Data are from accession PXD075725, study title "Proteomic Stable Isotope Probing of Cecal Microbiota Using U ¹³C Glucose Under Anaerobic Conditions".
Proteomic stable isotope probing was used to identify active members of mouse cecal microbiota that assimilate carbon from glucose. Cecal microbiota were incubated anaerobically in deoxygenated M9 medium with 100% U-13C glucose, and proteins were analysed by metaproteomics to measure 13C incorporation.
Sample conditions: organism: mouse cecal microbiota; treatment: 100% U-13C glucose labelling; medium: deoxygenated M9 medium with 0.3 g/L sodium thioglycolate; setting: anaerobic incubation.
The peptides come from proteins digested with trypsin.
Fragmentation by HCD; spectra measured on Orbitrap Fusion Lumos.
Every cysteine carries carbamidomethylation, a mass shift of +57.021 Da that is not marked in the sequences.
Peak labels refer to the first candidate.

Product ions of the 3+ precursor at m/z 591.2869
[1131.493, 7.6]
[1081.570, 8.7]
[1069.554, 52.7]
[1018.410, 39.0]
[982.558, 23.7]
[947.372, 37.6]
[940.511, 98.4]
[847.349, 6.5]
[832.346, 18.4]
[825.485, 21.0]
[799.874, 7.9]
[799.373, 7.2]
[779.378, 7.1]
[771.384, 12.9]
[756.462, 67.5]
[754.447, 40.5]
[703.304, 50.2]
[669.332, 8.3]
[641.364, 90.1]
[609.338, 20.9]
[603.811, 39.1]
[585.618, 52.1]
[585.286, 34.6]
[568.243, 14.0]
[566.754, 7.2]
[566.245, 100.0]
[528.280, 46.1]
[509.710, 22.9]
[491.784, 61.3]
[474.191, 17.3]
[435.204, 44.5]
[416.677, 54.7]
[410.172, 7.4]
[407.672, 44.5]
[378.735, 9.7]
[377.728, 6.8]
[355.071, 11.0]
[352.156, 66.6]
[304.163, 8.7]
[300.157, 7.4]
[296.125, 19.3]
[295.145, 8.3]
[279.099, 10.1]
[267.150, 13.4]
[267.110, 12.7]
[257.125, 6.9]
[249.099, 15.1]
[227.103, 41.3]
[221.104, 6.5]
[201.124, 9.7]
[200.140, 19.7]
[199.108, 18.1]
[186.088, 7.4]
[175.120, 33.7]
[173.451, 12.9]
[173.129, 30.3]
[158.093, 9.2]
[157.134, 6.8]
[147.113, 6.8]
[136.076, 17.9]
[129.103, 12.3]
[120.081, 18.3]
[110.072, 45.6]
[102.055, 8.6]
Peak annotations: y1 +R 175.12; y2 +E 304.16; y3 +M 435.20; y4 +M 566.25; y5 +H 703.30; y5++ 352.16; y6 +E 832.35; y6++ 416.68; y7 +D 947.37; y7++ 474.19; y8 +A 1018.41; y8++ 509.71; y9 +L 1131.49; b4 528.28; b5 +I 641.36; b6 +L 754.45; b6++ 377.73; b7 +A 825.49; b8 +D 940.51; b9 +E 1069.55; b10++ +H 603.81; b11++ +M 669.33; b13++ +ME 799.37; y1-NH3 158.09; y6-H2O++ 407.67; p-H2O+++ 585.29; p-NH3+++ 585.62; int(EH-H2O) 249.10; int(EH) 267.11; int(LAD) 300.16; Imm-E 102.06; Imm-H 110.07; b13++ M+1 799.87
Interpretation: RLEEILADEHMMER, near certain, 99%
PTMs: none
Chemical formula: C73H122N22O25S2
Explained intensity: 69%
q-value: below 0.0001
Measured neutral mass: 1770.839 Da